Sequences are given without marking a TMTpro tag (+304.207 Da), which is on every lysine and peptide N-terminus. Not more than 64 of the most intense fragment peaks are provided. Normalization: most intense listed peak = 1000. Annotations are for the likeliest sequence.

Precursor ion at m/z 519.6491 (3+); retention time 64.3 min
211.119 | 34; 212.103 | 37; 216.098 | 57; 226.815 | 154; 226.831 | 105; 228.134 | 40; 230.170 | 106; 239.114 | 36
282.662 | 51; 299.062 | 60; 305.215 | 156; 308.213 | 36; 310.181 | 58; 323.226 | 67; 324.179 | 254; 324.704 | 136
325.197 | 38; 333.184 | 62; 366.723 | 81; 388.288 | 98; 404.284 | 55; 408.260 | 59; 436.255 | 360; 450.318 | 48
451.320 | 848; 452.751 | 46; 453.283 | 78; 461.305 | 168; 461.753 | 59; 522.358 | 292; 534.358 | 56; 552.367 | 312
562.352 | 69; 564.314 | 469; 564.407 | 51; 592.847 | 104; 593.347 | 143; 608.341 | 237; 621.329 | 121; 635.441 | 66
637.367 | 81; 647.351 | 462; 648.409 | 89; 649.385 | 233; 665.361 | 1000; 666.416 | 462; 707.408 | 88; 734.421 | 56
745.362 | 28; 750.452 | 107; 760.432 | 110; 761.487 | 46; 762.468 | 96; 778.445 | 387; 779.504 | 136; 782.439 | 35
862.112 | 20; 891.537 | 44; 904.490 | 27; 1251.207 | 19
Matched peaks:
- 665.361: b3
- 451.320: y1
- 564.314: b2
- 666.416: y3
- 647.351: b3-18
- 778.445: b4
- 436.255: b1
- 552.367: y2
- 649.385: y3-17
- 305.215: whole tag
- 324.704: y3-18(2+)
- 760.432: b4-18
- 750.452: a4
- 762.468: y4-17
- 637.367: a3
- 408.260: a1
- 216.098: int. NT
- 534.358: y2-18
- 761.487: y4-18
- 891.537: b5
- 228.134: int. IN
- 325.197: y3-17(2+)
Peptide call: MQTIINTK
Estimated probability: 99%
Other contenders: nothing close
Modified residues: only the fixed ones
Chemical formula: C56[13C]14H123N13[15N]4O19S
Explained intensity: 63%
Backbone bonds with an ion: 7 of 7
Measured neutral mass: 1555.925 Da
Order not shown by the fragments: none

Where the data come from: The specimen is from Bdellovibrio bacteriovorus HD100. The sample: strain: HD100 and K-12 MG1655; material: cell pellet; genotype: wild type; medium: Ca/HEPES buffer. Protease: trypsin. Recorded on Orbitrap Fusion Lumos.